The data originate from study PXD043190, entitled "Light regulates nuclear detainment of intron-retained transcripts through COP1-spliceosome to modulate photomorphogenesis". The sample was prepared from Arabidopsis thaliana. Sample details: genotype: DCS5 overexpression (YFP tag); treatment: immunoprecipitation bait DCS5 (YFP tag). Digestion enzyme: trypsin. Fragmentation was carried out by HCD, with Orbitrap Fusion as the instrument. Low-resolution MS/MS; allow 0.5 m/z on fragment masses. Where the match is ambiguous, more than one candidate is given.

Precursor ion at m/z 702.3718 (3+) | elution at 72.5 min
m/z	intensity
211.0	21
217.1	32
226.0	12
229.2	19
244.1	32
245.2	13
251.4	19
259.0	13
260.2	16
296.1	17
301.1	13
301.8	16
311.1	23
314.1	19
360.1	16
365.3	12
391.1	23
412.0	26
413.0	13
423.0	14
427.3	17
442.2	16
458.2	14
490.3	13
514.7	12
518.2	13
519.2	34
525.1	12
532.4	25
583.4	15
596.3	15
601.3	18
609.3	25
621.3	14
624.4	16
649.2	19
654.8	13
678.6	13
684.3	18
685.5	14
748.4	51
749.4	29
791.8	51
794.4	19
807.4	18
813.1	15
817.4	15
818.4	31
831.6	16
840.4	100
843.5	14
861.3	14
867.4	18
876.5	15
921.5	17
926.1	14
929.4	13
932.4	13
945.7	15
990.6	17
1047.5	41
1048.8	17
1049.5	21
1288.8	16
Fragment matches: y(2) = 260.2; y(4) = 518.2; y(6) = 748.4; y(7) = 861.3; y(8) = 990.6; y(9) = 1047.5; y(11) = 1288.8; y(14)++ = 791.8; y(15)++ = 840.4; b(2) = 217.1; b(3) = 314.1; b(4) = 427.3; b(6) = 621.3; b(8) = 817.4; b(15)++ = 794.4; y(7)-H2O = 843.5; b(3)-H2O = 296.1; y(6) isotope = 749.4
Peptide candidates:
1) SEPLPPPVQLGEITEEELK, very high, 99%
Modified residues: none
Mass error: -0.2 ppm
Share of listed intensity explained: 38%
Bonds covered: 12 of 18
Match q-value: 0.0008